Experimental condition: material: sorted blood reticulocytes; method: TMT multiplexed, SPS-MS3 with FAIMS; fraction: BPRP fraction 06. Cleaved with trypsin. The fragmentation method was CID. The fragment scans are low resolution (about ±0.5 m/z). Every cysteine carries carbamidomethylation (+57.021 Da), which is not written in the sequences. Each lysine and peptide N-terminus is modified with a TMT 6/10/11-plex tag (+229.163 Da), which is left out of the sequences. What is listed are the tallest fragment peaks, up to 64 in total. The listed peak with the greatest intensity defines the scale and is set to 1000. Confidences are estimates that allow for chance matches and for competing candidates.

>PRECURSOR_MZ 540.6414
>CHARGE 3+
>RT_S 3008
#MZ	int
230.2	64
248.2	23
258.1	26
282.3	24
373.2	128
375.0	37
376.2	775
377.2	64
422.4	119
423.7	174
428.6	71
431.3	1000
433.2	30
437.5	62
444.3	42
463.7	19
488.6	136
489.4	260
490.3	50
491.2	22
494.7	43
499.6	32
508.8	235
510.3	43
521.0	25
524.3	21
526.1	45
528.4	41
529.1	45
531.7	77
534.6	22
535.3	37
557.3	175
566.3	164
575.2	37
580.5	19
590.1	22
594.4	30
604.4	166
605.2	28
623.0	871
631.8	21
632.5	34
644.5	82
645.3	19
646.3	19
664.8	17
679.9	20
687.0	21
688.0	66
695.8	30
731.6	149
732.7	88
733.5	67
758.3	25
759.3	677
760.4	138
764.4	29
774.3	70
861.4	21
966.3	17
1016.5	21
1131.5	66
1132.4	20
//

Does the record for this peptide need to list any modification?
No modification to report.

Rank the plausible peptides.
1) TLISDPCDIK (very strong, 99%)

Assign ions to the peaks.
376.2,y1
489.4,y2
604.4,y3
764.4,y4
861.4,y5
431.3,y5^2
488.6,y6^2
444.3,b2
644.5,b4
759.3,b5
1016.5,b7
508.8,b7^2
1131.5,b8
566.3,b8^2
623.0,b9^2
422.4,y5-H2O^2
557.3,b3 or b8-H2O^2
377.2,y1 isotope
490.3,y2 isotope
605.2,y3 isotope
645.3,b4 isotope
760.4,b5 isotope
1132.4,b8 isotope

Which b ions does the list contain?
b2, b4, b5, b7, b8 and b9.

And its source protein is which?
Protein arginine N-methyltransferase 3 (Prmt3, Q922H1, Mus musculus), residues 408 to 417.

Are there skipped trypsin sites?
Missed cleavages: none.